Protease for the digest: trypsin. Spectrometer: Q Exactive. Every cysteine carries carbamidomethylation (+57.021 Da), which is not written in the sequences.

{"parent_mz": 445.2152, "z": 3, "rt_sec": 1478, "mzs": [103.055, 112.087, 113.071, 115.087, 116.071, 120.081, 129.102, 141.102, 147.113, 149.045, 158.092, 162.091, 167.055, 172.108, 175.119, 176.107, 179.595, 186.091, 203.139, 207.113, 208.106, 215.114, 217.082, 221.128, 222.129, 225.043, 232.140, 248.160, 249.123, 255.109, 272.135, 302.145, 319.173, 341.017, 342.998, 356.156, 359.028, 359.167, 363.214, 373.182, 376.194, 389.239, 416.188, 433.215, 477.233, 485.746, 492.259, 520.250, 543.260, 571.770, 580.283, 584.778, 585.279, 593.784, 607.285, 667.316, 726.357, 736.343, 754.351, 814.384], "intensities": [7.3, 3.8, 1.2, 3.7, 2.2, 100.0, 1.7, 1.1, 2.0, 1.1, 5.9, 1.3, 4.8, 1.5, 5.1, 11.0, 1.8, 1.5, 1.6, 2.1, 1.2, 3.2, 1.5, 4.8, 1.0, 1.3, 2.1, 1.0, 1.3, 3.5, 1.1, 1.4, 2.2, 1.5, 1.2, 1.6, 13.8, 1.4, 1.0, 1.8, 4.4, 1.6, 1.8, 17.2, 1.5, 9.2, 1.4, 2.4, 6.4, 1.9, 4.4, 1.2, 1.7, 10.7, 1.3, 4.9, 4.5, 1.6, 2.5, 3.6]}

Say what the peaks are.
- 175.119: y(1) +R
- 232.140: y(2) +G
- 319.173: y(3) +S
- 376.194: y(4) +G
- 433.215: y(5) +G
- 580.283: y(6) +F
- 814.384: y(8) +FS
- 485.746: y(9)++ +R
- 543.260: y(10)++ +D
- 593.784: y(11)++ +T
- 249.123: b(2) +FT
- 520.250: b(4) +DR
- 667.316: b(5) +F
- 754.351: b(6) +S
- 158.092: y(1)-NH3
- 215.114: y(2)-NH3
- 302.145: y(3)-NH3
- 359.167: y(4)-NH3
- 179.595: y(4)-H2O++
- 416.188: y(5)-NH3
- 208.106: y(5)-H2O++
- 477.233: y(9)-NH3++
- 584.778: y(11)-H2O++
- 736.343: b(6)-H2O
- 221.128: a(2)
- 492.259: a(4)
- 726.357: a(6)
- 217.082: TD internal
- 272.135: DR internal
- 373.182: TDR internal
- 112.087: R-NH3 immonium
- 120.081: F immonium
- 585.279: y(11)-H2O++ isotope

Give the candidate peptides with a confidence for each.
{"FTDRFSFGGSGR": 0.99}

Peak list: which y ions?
y1, y2, y3, y4, y5, y6, y8, y9, y10 and y11.

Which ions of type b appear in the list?
b2, b4, b5 and b6.

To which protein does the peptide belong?
Serum amyloid A protein (SAA1, P19857), residues 66 to 77; it is shared, with other genes numbering 5.